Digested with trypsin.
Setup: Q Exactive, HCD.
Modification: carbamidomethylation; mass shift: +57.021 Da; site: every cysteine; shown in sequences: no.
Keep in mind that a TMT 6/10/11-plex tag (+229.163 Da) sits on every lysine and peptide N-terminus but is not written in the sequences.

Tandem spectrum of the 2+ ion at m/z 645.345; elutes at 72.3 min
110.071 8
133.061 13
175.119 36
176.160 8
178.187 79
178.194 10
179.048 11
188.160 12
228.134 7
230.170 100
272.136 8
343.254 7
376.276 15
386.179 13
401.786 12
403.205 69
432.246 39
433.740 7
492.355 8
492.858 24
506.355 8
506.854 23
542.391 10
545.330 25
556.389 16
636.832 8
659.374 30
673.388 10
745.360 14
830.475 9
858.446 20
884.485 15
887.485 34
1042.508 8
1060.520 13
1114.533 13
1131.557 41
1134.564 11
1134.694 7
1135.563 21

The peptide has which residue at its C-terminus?
That is arginine (R).

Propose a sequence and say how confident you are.
#1 W(ox)INLDNNR [fairly high]

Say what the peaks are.
175.119,y1
230.170,intact tag
272.136,y2-NH3
386.179,y3-NH3
403.205,y3
432.246,b1
545.330,b2
636.832,parent-NH3++
659.374,b3
745.360,y6
858.446,y7
887.485,b5

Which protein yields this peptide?
Prolargin (PRELP, P51888), residues 130 to 137.

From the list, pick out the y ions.
y1, y3, y6 and y7.

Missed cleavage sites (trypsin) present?
Count: 0.

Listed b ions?
b1, b2, b3 and b5.